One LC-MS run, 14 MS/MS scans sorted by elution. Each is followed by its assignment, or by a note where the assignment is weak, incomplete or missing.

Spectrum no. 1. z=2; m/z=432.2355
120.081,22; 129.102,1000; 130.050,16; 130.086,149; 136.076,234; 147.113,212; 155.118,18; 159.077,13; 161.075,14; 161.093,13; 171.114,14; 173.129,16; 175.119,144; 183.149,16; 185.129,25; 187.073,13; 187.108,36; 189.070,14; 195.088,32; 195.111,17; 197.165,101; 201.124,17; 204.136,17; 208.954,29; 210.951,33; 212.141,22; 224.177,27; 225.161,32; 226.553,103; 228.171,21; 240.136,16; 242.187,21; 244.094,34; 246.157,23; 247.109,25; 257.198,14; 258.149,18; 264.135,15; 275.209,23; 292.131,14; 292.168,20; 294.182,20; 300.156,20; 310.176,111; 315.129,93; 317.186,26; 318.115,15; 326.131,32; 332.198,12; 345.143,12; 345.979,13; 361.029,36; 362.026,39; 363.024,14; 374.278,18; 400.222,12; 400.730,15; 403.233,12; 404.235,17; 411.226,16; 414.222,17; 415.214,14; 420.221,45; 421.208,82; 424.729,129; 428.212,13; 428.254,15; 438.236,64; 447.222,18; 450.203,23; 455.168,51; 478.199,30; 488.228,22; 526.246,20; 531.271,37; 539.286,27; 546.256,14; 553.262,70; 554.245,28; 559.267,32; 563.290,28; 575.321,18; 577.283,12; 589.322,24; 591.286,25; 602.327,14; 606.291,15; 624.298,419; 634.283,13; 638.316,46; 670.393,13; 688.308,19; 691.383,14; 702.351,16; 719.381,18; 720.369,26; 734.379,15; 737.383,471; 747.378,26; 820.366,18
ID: no confident match

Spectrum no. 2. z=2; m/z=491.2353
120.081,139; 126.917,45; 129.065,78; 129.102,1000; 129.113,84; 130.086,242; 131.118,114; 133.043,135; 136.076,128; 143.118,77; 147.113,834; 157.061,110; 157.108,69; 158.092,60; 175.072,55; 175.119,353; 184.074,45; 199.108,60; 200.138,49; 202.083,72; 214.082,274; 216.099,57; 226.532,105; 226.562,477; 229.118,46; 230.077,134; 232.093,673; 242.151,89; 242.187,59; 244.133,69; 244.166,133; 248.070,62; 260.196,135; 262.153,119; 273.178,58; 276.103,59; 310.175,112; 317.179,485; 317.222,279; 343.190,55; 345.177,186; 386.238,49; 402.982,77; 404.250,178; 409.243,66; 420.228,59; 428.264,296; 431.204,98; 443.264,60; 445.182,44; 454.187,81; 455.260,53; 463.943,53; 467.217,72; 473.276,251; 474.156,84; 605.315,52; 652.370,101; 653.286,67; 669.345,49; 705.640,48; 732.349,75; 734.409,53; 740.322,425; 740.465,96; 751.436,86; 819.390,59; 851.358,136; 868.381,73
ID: IQSGEYER, 75%
Matched peaks: y1 175.119; y3 467.217; y5 653.286; y6 740.322; y7 868.381; b2 242.151; y1-H2O 157.108; y1-NH3 158.092; y7-NH3 851.358; immonium R 129.113; immonium Y 136.076

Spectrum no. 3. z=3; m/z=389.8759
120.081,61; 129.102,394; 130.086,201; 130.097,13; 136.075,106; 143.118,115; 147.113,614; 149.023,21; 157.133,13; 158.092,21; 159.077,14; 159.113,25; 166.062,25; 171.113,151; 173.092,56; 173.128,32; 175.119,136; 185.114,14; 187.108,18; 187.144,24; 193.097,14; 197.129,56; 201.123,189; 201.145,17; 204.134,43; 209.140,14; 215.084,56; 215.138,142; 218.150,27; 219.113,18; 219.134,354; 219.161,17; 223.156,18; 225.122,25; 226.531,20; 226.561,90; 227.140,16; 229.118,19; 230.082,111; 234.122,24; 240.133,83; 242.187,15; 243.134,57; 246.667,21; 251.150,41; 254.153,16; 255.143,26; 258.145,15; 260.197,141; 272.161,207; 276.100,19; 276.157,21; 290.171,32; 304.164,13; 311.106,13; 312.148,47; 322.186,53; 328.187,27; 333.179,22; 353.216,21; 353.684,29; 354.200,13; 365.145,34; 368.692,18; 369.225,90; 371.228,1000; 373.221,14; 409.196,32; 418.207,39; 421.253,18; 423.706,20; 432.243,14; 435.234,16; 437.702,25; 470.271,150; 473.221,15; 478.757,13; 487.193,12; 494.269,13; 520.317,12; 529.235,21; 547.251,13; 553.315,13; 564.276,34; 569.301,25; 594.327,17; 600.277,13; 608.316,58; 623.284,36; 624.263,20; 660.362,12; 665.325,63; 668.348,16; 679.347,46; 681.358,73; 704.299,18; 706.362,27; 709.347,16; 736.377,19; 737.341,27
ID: DRHVDLVDAK, 75%
Matched peaks: y1 147.113; y2 218.150; y3 333.179; y4 432.243; y6 660.362; b3 409.196; b5 623.284; b5^2 312.148; b6 736.377; b6^2 368.692; y1-H2O 129.102; y1-NH3 130.086; y2-NH3 201.123

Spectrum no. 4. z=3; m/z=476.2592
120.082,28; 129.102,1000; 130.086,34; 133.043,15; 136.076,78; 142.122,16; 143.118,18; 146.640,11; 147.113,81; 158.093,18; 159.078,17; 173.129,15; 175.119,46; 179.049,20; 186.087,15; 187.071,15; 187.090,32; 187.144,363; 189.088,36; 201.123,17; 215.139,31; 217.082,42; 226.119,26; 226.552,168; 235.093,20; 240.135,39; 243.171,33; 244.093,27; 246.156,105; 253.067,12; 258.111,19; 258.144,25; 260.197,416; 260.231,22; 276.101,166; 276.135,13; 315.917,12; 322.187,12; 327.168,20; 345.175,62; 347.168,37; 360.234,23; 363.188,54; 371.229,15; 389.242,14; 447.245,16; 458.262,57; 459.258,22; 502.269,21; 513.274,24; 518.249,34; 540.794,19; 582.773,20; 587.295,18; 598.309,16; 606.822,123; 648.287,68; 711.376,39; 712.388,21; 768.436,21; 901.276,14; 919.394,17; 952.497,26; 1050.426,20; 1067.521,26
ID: none found

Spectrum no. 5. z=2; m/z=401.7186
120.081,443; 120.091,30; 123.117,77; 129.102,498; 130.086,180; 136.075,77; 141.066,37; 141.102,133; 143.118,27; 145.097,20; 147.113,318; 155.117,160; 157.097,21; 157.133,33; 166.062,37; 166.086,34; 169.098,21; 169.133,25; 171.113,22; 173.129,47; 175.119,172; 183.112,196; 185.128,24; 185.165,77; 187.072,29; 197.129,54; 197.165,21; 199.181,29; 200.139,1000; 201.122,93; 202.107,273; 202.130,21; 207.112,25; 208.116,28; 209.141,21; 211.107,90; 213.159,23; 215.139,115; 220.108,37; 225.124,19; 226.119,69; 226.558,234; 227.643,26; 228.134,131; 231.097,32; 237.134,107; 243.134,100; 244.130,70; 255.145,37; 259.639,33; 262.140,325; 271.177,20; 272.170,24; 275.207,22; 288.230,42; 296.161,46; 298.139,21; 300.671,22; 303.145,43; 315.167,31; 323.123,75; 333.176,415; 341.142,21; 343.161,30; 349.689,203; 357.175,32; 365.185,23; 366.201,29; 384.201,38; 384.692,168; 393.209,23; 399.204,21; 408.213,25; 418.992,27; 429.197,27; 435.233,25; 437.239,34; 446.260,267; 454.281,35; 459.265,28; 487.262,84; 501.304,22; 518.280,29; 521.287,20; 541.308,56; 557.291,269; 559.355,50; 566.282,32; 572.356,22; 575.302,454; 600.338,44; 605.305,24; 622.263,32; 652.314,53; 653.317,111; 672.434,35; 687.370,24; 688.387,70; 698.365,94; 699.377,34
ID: INELADK, 75%
Matched peaks: y1 147.113; y2 262.140; y3 333.176; y4 446.260; y5 575.302; b2 228.134; b3 357.175; y1-H2O 129.102; y1-NH3 130.086; y2-H2O 244.130; y3-H2O 315.167; y5-H2O 557.291; b2-NH3 211.107; a2 200.139; precursor-NH3^2 393.209; internal LA-CO 157.133; internal LA 185.128; internal AD 187.072; internal EL-CO 215.139; internal EL-H2O 225.124; internal EL 243.134; internal ELAD 429.197

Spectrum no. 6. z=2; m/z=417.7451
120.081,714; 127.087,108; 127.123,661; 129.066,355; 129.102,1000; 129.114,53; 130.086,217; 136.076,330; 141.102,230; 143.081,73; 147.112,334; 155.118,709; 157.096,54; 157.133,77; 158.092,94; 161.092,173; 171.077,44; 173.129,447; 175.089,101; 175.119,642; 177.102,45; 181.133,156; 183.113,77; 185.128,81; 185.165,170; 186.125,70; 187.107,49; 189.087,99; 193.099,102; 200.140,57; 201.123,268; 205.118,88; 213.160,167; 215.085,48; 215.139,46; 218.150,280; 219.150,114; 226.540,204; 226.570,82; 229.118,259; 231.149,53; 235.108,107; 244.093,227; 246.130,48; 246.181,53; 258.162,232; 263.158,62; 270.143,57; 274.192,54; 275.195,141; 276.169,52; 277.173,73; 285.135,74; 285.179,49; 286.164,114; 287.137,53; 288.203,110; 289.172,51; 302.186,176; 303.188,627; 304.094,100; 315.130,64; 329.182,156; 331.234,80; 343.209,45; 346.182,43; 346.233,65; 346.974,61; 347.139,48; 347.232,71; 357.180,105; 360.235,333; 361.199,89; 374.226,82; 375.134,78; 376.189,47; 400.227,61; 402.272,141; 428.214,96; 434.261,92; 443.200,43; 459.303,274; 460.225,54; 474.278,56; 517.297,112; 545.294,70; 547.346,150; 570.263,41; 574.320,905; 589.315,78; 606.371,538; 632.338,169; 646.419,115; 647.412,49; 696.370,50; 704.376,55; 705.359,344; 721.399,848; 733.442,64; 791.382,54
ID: IDFVGKR, 70%
Matched peaks: y1 175.119; y3 360.235; y4 459.303; y5 606.371; y6 721.399; y6^2 361.199; b2 229.118; b3 376.189; y1-NH3 158.092; y3-NH3 343.209; y6-NH3 704.376; a2 201.123; immonium F 120.081; immonium R 129.114

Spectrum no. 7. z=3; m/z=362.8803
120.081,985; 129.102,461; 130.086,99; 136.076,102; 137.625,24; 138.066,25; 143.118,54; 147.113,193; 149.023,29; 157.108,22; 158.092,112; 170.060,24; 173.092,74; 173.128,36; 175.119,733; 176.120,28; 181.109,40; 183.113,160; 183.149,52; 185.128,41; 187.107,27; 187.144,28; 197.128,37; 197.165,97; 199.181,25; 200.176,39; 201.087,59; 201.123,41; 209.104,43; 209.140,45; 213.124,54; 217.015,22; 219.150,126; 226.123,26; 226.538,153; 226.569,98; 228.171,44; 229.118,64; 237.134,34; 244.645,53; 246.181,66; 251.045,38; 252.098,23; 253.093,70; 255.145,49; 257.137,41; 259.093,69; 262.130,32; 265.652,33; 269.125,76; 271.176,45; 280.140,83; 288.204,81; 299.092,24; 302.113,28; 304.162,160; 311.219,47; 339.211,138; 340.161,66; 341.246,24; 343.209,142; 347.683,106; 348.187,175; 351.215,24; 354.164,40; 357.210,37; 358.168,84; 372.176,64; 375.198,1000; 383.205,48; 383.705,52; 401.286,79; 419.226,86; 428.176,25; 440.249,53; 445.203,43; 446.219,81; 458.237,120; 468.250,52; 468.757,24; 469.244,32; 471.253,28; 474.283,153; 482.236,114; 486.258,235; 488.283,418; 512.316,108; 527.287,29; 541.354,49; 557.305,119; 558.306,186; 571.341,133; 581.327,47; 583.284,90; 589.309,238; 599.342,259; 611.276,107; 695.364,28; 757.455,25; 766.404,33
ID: LTQKQLAER, 55%
Matched peaks: y1 175.119; y2 304.162; y3 375.198; y4 488.283; y4^2 244.645; y1-H2O 157.108; y1-NH3 158.092; y3-NH3 358.168; y4-NH3 471.253; b2-H2O 197.128; a2 187.144; y1 M+1 176.120

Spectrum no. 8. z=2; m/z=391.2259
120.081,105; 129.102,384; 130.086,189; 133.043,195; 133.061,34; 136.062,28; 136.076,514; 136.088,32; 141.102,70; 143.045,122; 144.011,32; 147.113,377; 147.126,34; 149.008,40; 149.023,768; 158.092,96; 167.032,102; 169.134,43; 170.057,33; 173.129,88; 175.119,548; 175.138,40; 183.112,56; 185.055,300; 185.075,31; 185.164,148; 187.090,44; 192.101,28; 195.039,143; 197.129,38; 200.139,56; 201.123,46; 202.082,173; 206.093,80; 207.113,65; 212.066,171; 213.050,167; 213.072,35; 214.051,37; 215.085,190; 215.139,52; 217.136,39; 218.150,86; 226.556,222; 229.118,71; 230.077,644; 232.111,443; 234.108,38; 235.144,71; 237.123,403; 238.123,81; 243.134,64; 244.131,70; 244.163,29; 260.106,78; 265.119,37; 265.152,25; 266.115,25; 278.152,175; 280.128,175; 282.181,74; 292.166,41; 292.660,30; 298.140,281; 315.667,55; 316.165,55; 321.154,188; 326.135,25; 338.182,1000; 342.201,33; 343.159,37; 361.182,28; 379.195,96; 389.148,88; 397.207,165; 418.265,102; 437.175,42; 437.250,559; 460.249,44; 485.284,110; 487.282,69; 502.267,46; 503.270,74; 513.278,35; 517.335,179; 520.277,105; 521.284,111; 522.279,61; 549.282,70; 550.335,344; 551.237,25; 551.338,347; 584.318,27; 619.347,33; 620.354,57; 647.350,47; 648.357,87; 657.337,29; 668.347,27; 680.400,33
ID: TYVSLAK, 75%
Matched peaks: y1 147.113; y2 218.150; y4 418.265; y5 517.335; y6 680.400; b2 265.119; y1-H2O 129.102; y1-NH3 130.086; y2-H2O 200.139; y2-NH3 201.123; a2 237.123; immonium Y 136.076

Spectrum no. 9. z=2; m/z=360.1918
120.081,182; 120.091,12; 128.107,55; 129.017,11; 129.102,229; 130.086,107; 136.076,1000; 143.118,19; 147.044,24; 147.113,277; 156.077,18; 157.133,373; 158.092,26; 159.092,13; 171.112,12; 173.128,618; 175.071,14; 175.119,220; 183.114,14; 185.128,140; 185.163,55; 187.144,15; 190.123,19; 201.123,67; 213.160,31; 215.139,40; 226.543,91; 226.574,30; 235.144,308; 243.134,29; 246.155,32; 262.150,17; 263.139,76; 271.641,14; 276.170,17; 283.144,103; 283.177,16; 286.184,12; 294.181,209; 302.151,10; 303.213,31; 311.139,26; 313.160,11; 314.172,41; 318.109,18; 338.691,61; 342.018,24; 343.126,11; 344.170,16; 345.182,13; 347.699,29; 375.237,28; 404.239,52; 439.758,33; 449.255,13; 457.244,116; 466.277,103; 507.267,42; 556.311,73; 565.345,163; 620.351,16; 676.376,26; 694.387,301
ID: unknown

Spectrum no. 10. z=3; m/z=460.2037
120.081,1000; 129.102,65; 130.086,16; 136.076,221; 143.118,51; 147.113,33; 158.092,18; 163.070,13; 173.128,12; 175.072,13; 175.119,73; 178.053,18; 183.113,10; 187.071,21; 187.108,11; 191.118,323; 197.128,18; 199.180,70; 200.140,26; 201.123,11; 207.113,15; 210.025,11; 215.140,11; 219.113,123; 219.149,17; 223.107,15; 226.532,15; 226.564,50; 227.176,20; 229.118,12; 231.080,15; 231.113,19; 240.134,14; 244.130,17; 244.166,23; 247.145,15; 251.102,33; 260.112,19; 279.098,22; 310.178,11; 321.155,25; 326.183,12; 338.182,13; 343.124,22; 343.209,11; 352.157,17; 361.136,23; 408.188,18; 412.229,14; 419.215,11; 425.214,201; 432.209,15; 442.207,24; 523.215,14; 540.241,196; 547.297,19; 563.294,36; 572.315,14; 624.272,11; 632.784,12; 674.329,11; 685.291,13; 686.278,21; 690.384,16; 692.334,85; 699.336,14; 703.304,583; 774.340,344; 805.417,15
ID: no peptide assigned

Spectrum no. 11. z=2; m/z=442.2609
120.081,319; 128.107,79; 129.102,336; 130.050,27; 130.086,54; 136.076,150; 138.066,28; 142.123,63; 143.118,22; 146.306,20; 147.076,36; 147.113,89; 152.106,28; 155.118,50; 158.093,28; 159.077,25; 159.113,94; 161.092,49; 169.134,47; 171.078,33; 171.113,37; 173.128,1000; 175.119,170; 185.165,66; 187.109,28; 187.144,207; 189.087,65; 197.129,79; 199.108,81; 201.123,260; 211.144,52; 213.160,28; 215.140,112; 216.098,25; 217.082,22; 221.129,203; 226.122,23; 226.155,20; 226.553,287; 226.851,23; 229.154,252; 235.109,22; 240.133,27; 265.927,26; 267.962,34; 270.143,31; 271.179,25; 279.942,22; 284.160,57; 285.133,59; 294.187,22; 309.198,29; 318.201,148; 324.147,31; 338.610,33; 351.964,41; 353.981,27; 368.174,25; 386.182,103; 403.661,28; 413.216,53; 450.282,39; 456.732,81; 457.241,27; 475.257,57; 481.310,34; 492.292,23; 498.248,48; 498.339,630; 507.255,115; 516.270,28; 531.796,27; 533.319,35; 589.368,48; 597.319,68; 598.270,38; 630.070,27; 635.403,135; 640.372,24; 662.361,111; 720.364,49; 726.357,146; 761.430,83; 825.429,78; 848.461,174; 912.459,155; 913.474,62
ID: unassigned
Several fragments fit a peptide of similar m/z: TVITSVEM[+15.9949]FRK, charge 3, m/z 442.91; its peaks: y1 147.113; b2 201.123; y3 450.282; y4 597.319; y5 726.357; y6 825.429; y7 912.459

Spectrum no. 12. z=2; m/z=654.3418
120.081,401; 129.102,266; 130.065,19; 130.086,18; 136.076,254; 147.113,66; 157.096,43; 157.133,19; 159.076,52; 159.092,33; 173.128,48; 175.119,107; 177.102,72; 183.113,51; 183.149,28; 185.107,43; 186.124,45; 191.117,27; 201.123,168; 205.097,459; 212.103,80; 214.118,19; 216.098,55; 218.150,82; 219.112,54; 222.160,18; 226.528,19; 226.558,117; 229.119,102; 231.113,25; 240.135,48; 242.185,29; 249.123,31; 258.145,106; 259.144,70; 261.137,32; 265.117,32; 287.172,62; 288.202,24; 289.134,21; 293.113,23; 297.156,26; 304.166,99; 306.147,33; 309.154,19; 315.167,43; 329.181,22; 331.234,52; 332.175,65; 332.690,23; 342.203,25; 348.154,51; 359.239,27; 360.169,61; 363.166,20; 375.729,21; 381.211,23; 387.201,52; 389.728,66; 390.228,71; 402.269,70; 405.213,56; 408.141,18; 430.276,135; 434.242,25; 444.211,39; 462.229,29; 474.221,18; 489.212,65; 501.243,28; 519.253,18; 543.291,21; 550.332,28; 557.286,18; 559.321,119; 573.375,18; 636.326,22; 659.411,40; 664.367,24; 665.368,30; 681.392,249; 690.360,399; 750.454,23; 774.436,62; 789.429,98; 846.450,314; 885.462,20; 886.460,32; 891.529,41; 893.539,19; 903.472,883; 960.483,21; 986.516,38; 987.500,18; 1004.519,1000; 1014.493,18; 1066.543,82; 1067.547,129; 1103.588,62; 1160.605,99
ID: unknown
Several fragments fit a peptide of similar m/z: IDLKPNPLYEDSGIALAK, charge 3, m/z 653.03; its peaks: y1 147.113; y2 218.150; b2 229.119; y3 331.234; b3 342.203; y4 402.269; y7 659.411; b6 681.392; y8 774.436; b8 891.529; y10 1066.543

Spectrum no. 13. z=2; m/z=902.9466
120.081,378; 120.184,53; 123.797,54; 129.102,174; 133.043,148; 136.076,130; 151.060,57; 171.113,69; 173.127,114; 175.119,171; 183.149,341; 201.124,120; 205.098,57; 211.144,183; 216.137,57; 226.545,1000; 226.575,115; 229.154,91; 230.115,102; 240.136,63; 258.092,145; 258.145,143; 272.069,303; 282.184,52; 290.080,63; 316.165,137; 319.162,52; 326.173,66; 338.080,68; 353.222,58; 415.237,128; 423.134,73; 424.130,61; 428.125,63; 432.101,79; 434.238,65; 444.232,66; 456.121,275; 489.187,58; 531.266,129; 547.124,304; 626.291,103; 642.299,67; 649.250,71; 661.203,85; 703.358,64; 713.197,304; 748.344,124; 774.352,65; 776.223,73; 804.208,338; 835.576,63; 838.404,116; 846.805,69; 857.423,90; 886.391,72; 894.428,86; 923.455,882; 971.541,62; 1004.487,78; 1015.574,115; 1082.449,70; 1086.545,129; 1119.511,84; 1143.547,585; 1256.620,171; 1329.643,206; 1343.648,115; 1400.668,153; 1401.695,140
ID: no peptide assigned

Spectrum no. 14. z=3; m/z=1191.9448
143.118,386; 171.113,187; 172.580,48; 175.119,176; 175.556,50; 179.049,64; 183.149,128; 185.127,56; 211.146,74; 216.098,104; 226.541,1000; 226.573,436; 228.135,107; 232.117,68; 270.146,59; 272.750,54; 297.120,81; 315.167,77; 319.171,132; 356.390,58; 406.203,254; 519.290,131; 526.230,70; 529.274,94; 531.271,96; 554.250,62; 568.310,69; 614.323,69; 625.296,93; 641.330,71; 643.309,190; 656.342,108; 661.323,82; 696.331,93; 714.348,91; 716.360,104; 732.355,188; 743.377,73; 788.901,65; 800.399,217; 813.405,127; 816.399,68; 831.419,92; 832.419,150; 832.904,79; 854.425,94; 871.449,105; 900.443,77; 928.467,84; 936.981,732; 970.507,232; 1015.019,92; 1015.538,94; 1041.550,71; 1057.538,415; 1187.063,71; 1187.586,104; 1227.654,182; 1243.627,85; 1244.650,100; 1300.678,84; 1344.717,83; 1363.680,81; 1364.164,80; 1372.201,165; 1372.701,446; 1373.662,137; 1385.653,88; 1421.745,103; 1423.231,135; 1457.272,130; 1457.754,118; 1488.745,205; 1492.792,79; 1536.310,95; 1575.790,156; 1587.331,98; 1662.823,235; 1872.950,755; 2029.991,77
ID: unidentified

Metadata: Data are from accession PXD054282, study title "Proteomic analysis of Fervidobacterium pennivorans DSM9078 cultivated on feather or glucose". Sample species: Fervidobacterium pennivorans DSM 9078. Conditions of this sample: strain: DSM 9078; genome: CP003260. The peptides result from digestion with trypsin. Mass spectrometer: Orbitrap Exploris 480.